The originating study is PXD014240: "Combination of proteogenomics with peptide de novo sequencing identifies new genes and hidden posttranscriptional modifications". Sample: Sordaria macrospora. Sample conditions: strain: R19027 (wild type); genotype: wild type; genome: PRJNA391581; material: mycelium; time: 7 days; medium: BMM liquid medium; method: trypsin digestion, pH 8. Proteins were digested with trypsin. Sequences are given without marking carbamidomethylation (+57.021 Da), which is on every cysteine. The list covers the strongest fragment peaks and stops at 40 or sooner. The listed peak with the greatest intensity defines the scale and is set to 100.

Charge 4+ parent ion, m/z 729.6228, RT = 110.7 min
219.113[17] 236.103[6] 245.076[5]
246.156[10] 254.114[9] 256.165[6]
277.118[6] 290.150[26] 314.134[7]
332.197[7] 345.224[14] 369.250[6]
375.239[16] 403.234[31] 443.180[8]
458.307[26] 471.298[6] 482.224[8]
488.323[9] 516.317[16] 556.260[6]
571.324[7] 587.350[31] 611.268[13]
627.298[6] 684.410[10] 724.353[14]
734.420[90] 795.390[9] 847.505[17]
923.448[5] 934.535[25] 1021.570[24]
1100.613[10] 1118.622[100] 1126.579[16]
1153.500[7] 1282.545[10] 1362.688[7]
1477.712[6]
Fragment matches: y2+ 246.156; y3+ 345.224; y4+ 458.307; y5+ 587.350; y6+ 734.420; y7+ 847.505; y8+ 934.535; y9+ 1021.570; y10+ 1118.622; y12+ 1362.688; y13+ 1477.712; b2+ 219.113; b3+ 290.150; b4+ 403.234; b5+ 516.317; b7+ 684.410; b11+ 1126.579; y10-H2O+ 1100.613; a4+ 375.239; a5+ 488.323; int(DE) 245.076; int(AAI) 256.165; int(FE) 277.118; int(PTD) 314.134; int(AAIL) 369.250; int(PTDE) 443.180; int(PAPTD) 482.224; int(PTDEL) 556.260; int(PAPTDE) 611.268; int(PTDELA) 627.298
Shortlist:
1. FAAILPAPTDELAQDDEPSSIFELVAR - high
Mods: none | Chemical formula: C131H203N31O44 | Calculated mass: 2914.4600 Da | Precursor error: +0.7 ppm | Explained intensity: 88% | Species: Sordaria macrospora | Order not shown by the fragments: F1-A2, P6-A7, P8-E11, L12-Q14, D16-E17, A26-R27